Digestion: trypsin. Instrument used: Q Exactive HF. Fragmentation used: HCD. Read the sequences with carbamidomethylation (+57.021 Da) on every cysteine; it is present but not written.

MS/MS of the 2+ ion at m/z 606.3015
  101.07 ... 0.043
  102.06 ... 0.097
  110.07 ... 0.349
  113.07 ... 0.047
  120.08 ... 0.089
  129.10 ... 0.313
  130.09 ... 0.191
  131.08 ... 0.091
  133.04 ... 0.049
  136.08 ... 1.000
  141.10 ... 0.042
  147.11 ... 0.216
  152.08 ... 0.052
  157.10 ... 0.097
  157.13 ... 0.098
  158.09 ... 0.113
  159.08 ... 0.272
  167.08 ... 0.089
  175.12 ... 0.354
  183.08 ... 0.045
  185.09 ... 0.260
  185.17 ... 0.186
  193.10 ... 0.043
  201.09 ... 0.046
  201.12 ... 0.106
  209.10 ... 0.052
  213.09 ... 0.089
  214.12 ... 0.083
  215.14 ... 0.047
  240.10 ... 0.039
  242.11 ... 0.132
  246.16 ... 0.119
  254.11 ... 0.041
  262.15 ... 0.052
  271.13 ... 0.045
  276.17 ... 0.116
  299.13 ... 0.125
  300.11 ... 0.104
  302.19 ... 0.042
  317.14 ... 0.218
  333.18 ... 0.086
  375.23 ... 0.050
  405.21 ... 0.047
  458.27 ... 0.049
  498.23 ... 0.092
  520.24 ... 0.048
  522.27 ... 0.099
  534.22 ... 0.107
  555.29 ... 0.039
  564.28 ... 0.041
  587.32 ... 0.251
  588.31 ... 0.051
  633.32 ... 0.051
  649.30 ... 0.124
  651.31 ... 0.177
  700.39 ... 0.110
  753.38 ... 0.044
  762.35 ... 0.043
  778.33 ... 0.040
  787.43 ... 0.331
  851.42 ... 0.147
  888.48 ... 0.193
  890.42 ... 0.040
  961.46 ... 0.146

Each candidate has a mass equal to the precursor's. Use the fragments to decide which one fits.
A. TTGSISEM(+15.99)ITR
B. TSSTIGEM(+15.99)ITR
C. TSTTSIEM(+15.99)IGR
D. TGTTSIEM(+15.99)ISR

TGTTSIEM(+15.99)ISR, candidate D. The number of matched b and y ions is 2 for A, 2 for B, 1 for C and 7 for D.

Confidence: 0.99
Marked peaks:
175.12: y1
262.15: y2
375.23: y3
522.27: y4
651.31: y5
851.42: y7
159.08: b2
158.09: y1-NH3
458.27: y4-CH4SO
587.32: y5-CH4SO
700.39: y6-CH4SO
787.43: y7-CH4SO
888.48: y8-CH4SO
242.11: b3-H2O
131.08: a2
102.06: Imm-E